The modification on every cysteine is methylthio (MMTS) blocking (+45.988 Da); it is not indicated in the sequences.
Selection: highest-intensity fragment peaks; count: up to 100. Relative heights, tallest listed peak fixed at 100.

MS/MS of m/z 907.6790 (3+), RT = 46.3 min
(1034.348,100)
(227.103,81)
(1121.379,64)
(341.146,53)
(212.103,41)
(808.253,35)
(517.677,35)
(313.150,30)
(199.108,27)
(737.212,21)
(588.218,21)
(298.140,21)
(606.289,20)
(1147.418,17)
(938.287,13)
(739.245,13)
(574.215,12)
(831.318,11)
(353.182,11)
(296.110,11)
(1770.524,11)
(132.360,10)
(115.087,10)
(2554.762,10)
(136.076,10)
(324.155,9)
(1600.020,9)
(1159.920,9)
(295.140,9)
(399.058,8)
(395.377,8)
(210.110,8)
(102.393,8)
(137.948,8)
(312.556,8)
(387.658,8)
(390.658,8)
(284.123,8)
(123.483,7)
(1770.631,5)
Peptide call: GGPEPPASSEM(+15.99)DDNSLSPEACYECK (0.90)
Formula: C108H165N27O45S5
Theoretical neutral mass: 2720.0056 Da
Error: +3.5 ppm
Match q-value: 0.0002
Taxon: Mus musculus
Precursor neutral mass: 2720.015 Da
Assignments:
  136.076 Imm-Y
  199.108 internal PE-CO
  212.103 b3
  227.103 internal PE
  284.123 internal GPE
  296.110 y2
  298.140 internal PEA
  313.150 a4
  324.155 internal PEP
  341.146 b4
  353.182 internal PPAS
  517.677 y8 2+
  588.218 y4
  606.289 b7
  737.212 y5
  739.245 internal PEACYE
  808.253 y6
  1034.348 y8
  1121.379 y9

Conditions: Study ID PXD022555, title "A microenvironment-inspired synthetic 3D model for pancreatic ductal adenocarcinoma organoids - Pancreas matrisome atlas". Biological source: Mus musculus. Atlas of the normal mouse pancreas matrisome, built to inform a synthetic 3D matrix for pancreatic ductal adenocarcinoma organoids. Extracellular matrix proteins from normal pancreata of 10 C57BL/6 mice were profiled by label-free LC-MS/MS. Proteins were cut into peptides with trypsin. Note that the instrument was Q Exactive HF-X.